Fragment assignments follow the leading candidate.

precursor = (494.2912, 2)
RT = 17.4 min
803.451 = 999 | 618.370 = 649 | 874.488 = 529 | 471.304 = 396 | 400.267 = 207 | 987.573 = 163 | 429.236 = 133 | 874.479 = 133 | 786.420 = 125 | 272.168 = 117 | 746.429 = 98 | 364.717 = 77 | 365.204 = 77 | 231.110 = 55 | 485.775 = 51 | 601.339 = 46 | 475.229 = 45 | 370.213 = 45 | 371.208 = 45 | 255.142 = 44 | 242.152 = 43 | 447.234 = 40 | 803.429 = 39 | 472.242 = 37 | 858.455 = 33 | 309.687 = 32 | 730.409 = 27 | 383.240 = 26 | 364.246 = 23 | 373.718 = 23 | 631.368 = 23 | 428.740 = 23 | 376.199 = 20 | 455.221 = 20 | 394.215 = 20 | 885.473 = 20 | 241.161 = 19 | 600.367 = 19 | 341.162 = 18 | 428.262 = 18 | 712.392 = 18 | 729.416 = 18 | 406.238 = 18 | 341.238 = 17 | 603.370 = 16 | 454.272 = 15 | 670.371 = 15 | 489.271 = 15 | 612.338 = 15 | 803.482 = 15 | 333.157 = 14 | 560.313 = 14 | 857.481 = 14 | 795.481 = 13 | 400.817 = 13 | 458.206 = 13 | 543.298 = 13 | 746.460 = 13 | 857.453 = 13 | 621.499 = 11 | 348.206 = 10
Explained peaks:
- 272.17: y2 +PR
- 400.27: y3 +K
- 471.30: y4 +A
- 618.37: y5 +F
- 309.69: y5^2+
- 746.43: y6 +Q
- 373.72: y6^2+
- 803.45: y7 +G
- 874.49: y8 +A
- 242.15: b3 +IAG
- 370.21: b4 +Q
- 255.14: y2-17
- 383.24: y3-17
- 454.27: y4-17
- 601.34: y5-17
- 365.20: y6-17^2+
- 786.42: y7-17
- 857.45: y8-17
- 429.24: y8-17^2+
- 485.78: parent-17^2+
- 987.57: parent
- 333.16: int GQF
Top candidate: IAGQFAKPR
Confidence: very strong, 99%
Mods: none; Theoretical neutral mass: 986.5661 Da; Error: +1.7 ppm; Explained intensity: 79%; Backbone bonds with an ion: 7 of 8; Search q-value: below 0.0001; Species: Caulobacter vibrioides; Measured neutral mass: 986.568 Da; Residues the ladder does not order: P8-R9

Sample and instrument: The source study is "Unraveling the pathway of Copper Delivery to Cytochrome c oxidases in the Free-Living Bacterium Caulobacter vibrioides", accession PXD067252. The specimen is from Caulobacter vibrioides NA1000. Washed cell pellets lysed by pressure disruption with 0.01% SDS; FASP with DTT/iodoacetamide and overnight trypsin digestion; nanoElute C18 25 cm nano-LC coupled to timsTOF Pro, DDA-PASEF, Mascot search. The sample: strain: NA1000; material: whole cells. Enzymatic digestion was performed using trypsin. Note that the instrument was timsTOF Pro.